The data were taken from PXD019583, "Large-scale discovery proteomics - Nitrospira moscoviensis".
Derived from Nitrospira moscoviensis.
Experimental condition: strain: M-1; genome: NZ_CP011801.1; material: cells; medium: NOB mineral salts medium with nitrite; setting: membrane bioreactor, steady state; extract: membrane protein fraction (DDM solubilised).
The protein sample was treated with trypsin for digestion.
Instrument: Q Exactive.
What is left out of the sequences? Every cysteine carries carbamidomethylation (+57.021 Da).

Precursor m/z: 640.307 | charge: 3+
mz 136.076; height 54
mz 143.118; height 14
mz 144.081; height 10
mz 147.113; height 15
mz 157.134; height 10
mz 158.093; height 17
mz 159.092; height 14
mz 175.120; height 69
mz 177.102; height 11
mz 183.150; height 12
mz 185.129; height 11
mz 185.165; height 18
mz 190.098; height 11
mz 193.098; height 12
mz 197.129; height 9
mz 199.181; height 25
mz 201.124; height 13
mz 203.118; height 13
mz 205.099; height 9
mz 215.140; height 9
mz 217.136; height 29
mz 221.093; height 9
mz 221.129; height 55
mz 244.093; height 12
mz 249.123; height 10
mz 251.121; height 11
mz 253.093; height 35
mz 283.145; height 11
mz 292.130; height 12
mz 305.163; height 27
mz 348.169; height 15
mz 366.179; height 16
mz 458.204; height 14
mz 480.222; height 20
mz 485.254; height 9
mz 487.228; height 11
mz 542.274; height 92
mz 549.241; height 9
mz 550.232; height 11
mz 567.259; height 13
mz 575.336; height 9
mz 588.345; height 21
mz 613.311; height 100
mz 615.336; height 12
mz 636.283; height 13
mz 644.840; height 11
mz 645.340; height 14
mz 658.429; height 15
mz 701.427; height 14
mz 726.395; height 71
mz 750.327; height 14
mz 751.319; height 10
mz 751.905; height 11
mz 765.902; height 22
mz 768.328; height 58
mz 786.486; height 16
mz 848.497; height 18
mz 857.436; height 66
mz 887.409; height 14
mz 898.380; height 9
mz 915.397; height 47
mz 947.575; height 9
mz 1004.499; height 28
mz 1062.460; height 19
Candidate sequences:
- HDINSSNFFMLAGYFR, 0.90
Modified residues: none; Theoretical neutral mass: 1917.8832 Da; Matched intensity: 64%; Source protein: Putative TonB-dependent siderophore receptor (NITMOv2_3447, A0A0K2GG49); Organism: Nitrospira moscoviensis
Identified fragments:
- y5, 613.311
- y4, 542.274
- y6, 726.395
- y1, 175.120
- y7, 857.436
- b7, 768.328
- Imm-Y, 136.076
- b8, 915.397
- b2, 253.093
- y8, 1004.499
- y2-NH3, 305.163
- b4, 480.222
- b9, 1062.460
- y1-NH3, 158.093
- b3, 366.179
- b3-H2O, 348.169
- a8, 887.409
- b8²⁺, 458.204
- b7-H2O, 750.327
- b6-H2O, 636.283
- b5, 567.259
- int GY-CO, 193.098
- int AGY, 292.130
- int LA, 185.129
- b5-NH3, 550.232
- int LA-CO, 157.134
- y3, 485.254
- b5-H2O, 549.241
- int GY, 221.093
- b8-NH3, 898.380